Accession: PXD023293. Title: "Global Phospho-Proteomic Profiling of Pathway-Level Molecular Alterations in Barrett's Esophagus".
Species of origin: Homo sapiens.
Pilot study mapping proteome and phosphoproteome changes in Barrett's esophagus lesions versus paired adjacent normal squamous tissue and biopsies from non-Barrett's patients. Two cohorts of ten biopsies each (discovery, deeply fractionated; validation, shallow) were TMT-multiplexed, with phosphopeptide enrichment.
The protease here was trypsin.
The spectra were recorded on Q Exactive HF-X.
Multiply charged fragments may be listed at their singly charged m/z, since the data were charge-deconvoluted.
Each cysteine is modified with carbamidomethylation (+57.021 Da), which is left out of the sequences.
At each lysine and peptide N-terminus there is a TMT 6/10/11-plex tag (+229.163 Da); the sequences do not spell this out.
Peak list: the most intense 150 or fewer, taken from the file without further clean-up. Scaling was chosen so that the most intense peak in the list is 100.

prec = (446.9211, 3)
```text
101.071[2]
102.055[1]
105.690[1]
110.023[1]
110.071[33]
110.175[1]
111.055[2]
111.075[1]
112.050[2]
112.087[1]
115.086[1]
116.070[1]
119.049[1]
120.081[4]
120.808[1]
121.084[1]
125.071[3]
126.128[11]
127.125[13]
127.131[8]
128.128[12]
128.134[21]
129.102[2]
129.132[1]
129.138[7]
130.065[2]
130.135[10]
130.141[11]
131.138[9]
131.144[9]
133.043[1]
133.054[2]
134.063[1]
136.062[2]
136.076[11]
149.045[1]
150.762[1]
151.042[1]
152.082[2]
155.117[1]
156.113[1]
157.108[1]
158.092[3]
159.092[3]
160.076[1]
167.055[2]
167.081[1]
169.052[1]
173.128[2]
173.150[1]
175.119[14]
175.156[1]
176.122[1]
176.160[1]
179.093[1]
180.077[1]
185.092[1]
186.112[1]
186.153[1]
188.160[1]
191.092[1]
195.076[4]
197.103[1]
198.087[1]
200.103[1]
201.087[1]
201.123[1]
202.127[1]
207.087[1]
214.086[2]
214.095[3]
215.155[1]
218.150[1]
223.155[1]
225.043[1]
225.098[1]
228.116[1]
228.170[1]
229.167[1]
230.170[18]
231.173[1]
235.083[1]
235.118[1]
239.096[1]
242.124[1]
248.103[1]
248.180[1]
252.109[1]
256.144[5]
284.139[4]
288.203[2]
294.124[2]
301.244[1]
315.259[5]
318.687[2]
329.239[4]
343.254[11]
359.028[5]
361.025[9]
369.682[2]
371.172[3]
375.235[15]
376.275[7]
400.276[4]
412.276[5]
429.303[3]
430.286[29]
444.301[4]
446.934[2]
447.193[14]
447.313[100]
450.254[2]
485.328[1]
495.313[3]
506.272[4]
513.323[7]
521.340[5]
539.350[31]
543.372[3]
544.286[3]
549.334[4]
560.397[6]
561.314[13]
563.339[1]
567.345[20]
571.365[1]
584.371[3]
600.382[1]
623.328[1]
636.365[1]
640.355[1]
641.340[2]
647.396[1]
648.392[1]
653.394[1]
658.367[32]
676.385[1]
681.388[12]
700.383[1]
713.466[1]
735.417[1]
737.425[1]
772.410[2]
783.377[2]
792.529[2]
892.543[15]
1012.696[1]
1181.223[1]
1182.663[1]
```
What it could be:
#1 ISHNPWSLR, very strong
Modifications: only the fixed ones; Calculated mass: 1337.7407 Da; Error: +0.6 ppm; Intensity explained: 57%; Backbone bonds with an ion: 8 of 8; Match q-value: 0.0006; Species: Homo sapiens; Measured neutral mass: 1337.741 Da; Order not fixed by the main ion series: none
Marked peaks: 110.071 is H immonium, 658.367 is y5, 539.350 is a3, 430.286 is b2, 128.134 is tag reporter, 567.345 is b3, 230.170 is whole tag, 375.235 is y3, 175.119 is y1, 561.314 is y4, 127.125 is tag reporter, 128.128 is tag reporter, 681.388 is b4, 343.254 is b1, 126.128 is tag reporter, 130.141 is tag reporter, 130.135 is tag reporter, 131.144 is tag reporter, 131.138 is tag reporter, 127.131 is tag reporter, 129.138 is tag reporter, 256.144 is int PW-CO, 412.276 is b2-H2O, 315.259 is a1, 284.139 is int PW, 549.334 is b3-H2O, 371.172 is int PWS, 158.092 is y1-NH3, 544.286 is y4-NH3, 159.092 is W immonium, 772.410 is y6, 641.340 is y5-NH3, 288.203 is y2, 173.128 is int SL-CO, 112.087 is R-NH3 immonium, 252.109 is int HN, 201.123 is int SL, 197.103 is int SH-CO, 231.173 is whole tag 13C, 225.098 is int SH, 129.132 is tag reporter, 640.355 is y5-H2O, 653.394 is a4, 111.075 is H immonium 13C, 157.108 is y1-H2O, 176.122 is y1 13C, 207.087 is int SH-H2O, 202.127 is int SL 13C